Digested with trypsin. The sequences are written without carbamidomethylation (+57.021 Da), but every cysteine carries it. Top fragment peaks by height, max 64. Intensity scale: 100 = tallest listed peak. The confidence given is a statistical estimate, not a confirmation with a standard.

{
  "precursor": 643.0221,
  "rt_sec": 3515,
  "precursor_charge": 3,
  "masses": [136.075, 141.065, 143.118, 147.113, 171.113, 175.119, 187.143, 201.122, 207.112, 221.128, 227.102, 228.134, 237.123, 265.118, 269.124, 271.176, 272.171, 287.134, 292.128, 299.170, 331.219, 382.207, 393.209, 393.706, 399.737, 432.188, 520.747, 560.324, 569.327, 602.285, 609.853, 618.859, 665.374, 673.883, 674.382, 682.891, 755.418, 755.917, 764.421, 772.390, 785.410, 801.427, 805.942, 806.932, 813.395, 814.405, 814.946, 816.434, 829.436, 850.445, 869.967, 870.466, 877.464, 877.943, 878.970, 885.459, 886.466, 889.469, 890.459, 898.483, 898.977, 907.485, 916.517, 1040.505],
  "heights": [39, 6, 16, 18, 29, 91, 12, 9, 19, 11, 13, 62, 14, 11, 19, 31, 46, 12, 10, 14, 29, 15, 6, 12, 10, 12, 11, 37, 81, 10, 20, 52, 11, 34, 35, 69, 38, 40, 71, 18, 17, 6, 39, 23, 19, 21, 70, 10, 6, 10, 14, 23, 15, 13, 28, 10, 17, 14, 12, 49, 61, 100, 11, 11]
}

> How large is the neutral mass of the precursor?
Taking the proton mass 1.00728 off the m/z and then multiplying by 3 gives 1926.044 Da.

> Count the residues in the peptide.
17 residues in total.

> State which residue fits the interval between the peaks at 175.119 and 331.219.
The gap amounts to 156.100; the matching residue is arginine (R) at residue mass 156.101.

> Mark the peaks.
y1 (175.12), y2 (331.22), y6^2 (399.74), y9^2 (569.33), y10^2 (618.86), y11^2 (682.89), y12^2 (764.42), y13^2 (814.95), y15^2 (878.97), y16^2 (907.49), b2 (171.11), b3 (228.13), b4 (299.17), y9-H2O^2 (560.32), y10-H2O^2 (609.85), y11-H2O^2 (673.88), y11-NH3^2 (674.38), y12-H2O^2 (755.42), y13-H2O^2 (805.94), y15-H2O^2 (869.97), y15-NH3^2 (870.47), y16-H2O^2 (898.48), y16-NH3^2 (898.98), b5-H2O (382.21), b8-H2O (772.39), a2 (143.12), a4 (271.18), internal TY-CO (237.12), internal TY (265.12), internal GGAT (287.13), internal YQ (292.13), immonium Y (136.08), y12-H2O^2 isotope (755.92)

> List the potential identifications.
IGGATYQVPIEVRPDRR - 0.99